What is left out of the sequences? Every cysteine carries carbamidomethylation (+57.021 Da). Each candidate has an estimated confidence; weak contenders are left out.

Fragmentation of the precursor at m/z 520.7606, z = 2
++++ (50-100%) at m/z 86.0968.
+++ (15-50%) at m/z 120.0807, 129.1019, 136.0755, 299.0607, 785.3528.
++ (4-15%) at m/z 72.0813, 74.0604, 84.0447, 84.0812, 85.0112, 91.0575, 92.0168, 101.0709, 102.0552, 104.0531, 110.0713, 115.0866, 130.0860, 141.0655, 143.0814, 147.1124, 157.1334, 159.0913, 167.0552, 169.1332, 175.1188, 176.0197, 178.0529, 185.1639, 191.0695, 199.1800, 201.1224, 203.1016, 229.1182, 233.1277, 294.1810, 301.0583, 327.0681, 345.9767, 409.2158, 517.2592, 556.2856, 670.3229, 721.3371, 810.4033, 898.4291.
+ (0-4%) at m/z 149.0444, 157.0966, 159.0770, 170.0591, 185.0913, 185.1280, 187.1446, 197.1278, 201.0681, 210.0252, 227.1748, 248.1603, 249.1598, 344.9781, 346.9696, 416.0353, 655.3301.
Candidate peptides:
  AALDNFYAR [0.99]
Modifications: none | Formula: C47H69N13O14 | Precursor mass error: -2.0 ppm | Intensity explained: 46% | Bond coverage: 6 of 8 | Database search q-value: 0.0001 | Order not shown by the fragments: Y7-A8
Explained peaks:
86.0968  immonium L/I
120.0807  immonium F
136.0755  immonium Y
785.3528  y6
115.0866  a2
670.3229  y5
143.0814  b2
175.1188  y1
157.1334  internal AL-28
201.1224  internal LD-28
409.2158  y3
556.2856  y4
898.4291  y7
229.1182  internal LD
185.1280  internal AL

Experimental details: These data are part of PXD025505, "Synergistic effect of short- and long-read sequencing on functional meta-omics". Proteolysis: trypsin. Instrument used: Q Exactive HF.